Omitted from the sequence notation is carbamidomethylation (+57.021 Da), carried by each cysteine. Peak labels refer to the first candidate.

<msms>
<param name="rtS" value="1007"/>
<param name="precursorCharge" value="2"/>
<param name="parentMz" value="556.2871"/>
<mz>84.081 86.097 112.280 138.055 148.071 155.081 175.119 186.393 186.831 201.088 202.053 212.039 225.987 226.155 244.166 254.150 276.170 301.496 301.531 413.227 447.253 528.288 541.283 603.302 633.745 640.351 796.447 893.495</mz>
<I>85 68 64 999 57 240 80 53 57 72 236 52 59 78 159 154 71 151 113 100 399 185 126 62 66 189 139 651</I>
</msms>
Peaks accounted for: b2-CH4SO at 155.081, y1 at 175.119, internal PGV at 254.150, y2 at 276.170, y3 at 413.227, y8 2+ at 447.253, y4 at 541.283, y5 at 640.351, y7 at 796.447, y8 at 893.495
Likeliest peptide: AM[Oxidation]PGVVQHTR - confident
Calculated monoisotopic mass: 1110.5604 Da | Precursor error: -0.7 ppm | Matched intensity: 45% | Bond coverage: 7 of 9 | Taxon: Streptomyces peucetius | Order not fixed by the main ion series: A1-M2, G4-V5

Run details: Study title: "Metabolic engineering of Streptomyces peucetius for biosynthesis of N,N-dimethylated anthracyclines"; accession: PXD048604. The sample derives from Streptomyces peucetius subsp. caesius. Proteolytic enzyme: trypsin. Note that the data were acquired on Q Exactive HF with HCD fragmentation.